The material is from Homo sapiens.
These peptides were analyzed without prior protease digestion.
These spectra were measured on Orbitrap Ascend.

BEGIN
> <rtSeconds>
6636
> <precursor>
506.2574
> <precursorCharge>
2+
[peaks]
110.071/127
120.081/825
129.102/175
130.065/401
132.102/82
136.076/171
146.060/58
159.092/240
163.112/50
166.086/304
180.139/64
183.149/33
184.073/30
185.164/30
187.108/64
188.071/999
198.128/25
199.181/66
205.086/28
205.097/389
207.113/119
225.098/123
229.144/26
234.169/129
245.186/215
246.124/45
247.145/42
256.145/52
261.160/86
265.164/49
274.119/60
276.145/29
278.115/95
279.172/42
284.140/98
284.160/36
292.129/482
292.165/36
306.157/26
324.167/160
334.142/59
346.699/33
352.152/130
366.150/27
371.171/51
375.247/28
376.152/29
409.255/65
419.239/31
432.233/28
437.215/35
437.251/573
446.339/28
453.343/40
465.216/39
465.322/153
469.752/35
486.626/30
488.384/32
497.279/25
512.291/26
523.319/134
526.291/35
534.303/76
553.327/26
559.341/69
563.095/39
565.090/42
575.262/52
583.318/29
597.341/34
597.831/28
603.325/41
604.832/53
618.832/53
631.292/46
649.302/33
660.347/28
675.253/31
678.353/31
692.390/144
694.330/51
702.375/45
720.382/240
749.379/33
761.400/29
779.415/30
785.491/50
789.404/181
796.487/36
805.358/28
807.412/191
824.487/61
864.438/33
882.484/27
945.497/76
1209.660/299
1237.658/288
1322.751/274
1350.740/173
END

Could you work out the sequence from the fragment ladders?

The precursor ion at m/z 506.2574 carries charge 2+, so its neutral mass is 1010.500 Da.

y ions read from the C-terminal end; the starting point is water plus a proton (19.018):
y1 205.097: +186.079 = W
y2 292.129: +87.032 = S
y4 575.262: +283.133 = a gap (could be P + W, in either order)
Taking the last y ion from MH+ leaves 436.25 = residues not identified by this step

For the b series, read from the N-terminus and start from a proton (1.007):
b2 225.098: +224.091 = a gap (could be H + S, in either order)
b3 324.167: +99.069 = V
b4 437.251: +113.084 = L/I
b5 534.303: +97.052 = P
b6 720.382: +186.079 = W
b7 807.412: +87.030 = S
Spacing between the final b ion and MH+ minus water: 186.08 = W

Combined: [224.091 Da]VLPWSW. These steps give only the mass of each gap. Read L as L or I.

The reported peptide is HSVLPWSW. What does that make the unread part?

The gap of 224.091 is HS, calculated 224.091.
Its calculated mass is 1010.497 Da, and the precursor gives 1010.500.

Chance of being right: 0.99
Peak assignments: 110.07 is imm(H) | 159.09 is imm(W) | 205.10 is y1+ | 225.10 is b2+ | 274.12 is y2-H2O+ | 292.13 is y2+ | 306.16 is b3-H2O+ | 324.17 is b3+ | 371.17 is int PWS | 409.26 is a4+ | 419.24 is b4-H2O+ | 437.25 is b4+ | 534.30 is b5+ | 575.26 is y4+ | 692.39 is a6+ | 702.38 is b6-H2O+ | 720.38 is b6+ | 779.42 is a7+ | 789.40 is b7-H2O+ | 807.41 is b7+